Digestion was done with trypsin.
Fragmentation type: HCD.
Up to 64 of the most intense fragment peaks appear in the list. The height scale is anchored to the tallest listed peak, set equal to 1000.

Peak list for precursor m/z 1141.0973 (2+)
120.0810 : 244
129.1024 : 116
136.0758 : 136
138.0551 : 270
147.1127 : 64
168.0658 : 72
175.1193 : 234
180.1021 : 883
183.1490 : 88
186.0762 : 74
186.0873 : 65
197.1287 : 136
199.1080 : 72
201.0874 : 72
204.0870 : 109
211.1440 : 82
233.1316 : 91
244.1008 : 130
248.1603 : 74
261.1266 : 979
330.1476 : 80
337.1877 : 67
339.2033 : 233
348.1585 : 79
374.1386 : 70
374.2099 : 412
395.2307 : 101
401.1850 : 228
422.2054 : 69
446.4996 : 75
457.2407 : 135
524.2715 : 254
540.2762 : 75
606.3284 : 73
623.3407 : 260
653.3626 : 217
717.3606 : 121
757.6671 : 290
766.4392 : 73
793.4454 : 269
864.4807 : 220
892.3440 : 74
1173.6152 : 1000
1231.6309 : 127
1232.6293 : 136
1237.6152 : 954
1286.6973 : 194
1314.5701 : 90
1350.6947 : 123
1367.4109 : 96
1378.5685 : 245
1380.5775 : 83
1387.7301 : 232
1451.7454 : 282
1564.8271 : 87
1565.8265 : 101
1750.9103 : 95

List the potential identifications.
LM(+15.99)ISAGQLTLPM(+15.99)EAGLVEFTK
Certainty: 99%

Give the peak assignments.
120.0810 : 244 immonium F
129.1024 : 116 y1-18
136.0758 : 136 unknown
138.0551 : 270 unknown
147.1127 : 64 y1
168.0658 : 72 unknown
175.1193 : 234 unknown
180.1021 : 883 unknown
183.1490 : 88 internal LP-28
186.0762 : 74 unknown
186.0873 : 65 internal GQ
197.1287 : 136 b2-64
199.1080 : 72 unknown
201.0874 : 72 internal EA
204.0870 : 109 unknown
211.1440 : 82 internal LP
233.1316 : 91 a2
244.1008 : 130 unknown
248.1603 : 74 y2
261.1266 : 979 b2
330.1476 : 80 internal M(+15.99)IS-18
337.1877 : 67 unknown
339.2033 : 233 unknown
348.1585 : 79 internal M(+15.99)IS
374.1386 : 70 internal PM(+15.99)E
374.2099 : 412 b3
395.2307 : 101 y3
401.1850 : 228 unknown
422.2054 : 69 unknown
446.4996 : 75 unknown
457.2407 : 135 unknown
524.2715 : 254 y4
540.2762 : 75 unknown
606.3284 : 73 unknown
623.3407 : 260 y5
653.3626 : 217 b7-64
717.3606 : 121 b7
757.6671 : 290 unknown
766.4392 : 73 unknown
793.4454 : 269 y7
864.4807 : 220 y8
892.3440 : 74 unknown
1173.6152 : 1000 y11-64
1231.6309 : 127 unknown
1232.6293 : 136 unknown
1237.6152 : 954 y11
1286.6973 : 194 y12-64
1314.5701 : 90 unknown
1350.6947 : 123 y12
1367.4109 : 96 unknown
1378.5685 : 245 unknown
1380.5775 : 83 unknown
1387.7301 : 232 unknown
1451.7454 : 282 y13
1564.8271 : 87 y14
1565.8265 : 101 y14 iso1
1750.9103 : 95 unknown

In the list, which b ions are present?
b2, b3 and b7.

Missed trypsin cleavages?
None were missed.

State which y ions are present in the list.
y1, y2, y3, y4, y5, y7, y8, y11, y12, y13 and y14.

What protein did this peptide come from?
Lysophosphatidylcholine acyltransferase 2 (LPCAT2, Q7L5N7, Homo sapiens), residues 328 to 348.